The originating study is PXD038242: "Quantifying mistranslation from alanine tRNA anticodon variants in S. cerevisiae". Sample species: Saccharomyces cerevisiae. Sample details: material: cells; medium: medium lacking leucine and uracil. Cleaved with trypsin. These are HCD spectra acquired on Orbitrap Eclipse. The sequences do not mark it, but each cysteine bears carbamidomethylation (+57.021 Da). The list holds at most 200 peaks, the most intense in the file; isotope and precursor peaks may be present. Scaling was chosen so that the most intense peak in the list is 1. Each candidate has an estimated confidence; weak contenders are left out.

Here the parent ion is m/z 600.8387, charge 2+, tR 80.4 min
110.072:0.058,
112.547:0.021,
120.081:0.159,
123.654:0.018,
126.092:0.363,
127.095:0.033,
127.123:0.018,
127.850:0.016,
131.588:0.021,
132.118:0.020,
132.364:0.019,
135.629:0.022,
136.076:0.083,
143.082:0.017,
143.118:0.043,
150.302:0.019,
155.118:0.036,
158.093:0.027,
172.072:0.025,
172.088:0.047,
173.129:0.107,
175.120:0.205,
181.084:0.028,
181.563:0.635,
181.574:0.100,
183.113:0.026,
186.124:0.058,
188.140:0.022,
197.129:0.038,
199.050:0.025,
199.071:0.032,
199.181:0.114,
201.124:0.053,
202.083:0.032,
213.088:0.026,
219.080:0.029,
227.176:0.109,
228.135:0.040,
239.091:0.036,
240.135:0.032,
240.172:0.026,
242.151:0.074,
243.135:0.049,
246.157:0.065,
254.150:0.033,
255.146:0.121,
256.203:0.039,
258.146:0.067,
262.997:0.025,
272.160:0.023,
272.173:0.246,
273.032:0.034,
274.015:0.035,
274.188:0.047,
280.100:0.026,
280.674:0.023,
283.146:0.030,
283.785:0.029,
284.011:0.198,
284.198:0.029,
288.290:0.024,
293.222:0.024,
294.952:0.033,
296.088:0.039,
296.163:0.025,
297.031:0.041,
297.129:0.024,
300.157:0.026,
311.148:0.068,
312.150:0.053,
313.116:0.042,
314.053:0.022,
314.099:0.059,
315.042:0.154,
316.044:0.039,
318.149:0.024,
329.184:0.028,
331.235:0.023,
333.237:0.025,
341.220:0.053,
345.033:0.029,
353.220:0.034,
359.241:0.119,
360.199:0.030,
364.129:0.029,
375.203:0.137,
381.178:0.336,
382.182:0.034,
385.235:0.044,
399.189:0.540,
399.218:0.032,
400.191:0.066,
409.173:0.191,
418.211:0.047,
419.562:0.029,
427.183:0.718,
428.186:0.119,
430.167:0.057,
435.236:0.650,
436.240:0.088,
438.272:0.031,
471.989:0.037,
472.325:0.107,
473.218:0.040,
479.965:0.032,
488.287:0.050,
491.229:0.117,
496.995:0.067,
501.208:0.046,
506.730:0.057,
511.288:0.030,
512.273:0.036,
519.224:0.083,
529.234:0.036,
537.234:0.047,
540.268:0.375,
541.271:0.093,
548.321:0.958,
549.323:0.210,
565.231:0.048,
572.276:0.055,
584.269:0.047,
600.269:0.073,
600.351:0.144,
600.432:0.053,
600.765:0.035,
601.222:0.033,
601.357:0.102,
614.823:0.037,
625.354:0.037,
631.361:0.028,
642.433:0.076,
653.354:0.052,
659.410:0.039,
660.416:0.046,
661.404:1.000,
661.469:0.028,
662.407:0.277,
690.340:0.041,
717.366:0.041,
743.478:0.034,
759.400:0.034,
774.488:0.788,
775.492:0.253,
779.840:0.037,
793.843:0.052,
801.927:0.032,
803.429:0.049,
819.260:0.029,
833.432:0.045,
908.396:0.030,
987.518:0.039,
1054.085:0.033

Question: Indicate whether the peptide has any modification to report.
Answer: Yes, as follows: cyclisation to pyroglutamate on the N-terminus.

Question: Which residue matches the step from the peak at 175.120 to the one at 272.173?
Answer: The spacing comes out at 97.053. That corresponds to proline (P), residue mass 97.053.

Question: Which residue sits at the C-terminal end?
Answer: Arginine, i.e. R.

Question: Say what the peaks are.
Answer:
* 136.076 = imm Y
* 158.093 = y1-NH3
* 173.129 = int SI-CO
* 175.120 = y1
* 183.113 = int SI-H2O
* 199.071 = a2
* 199.181 = int IL-CO
* 201.124 = int SI
* 227.176 = int IL
* 255.146 = y2-NH3
* 272.173 = y2
* 296.088 = b3-H2O
* 314.099 = b3
* 399.189 = a4
* 400.191 = a4 isotope
* 409.173 = b4-H2O
* 418.211 = y3-NH3
* 427.183 = b4
* 428.186 = b4 isotope
* 435.236 = y3
* 436.240 = y3 isotope
* 512.273 = a5
* 540.268 = b5
* 541.271 = b5 isotope
* 548.321 = y4
* 549.323 = y4 isotope
* 625.354 = a6
* 653.354 = b6
* 661.404 = y5
* 662.407 = y5 isotope
* 774.488 = y6
* 775.492 = y6 isotope

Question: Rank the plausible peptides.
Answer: [Gln->pyro-Glu]-QDSILIIYPR (secure)

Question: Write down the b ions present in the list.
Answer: b3, b4, b5 and b6.

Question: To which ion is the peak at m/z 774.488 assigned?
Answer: The ion y6 accounts for m/z 774.488: the last 6 residues (LIIYPR), charge 1+.

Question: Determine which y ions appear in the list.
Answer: y1, y2, y3, y4, y5 and y6.

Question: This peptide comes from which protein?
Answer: Actin-like protein ARP9 (ARP9, Q05123), residues 6 to 15.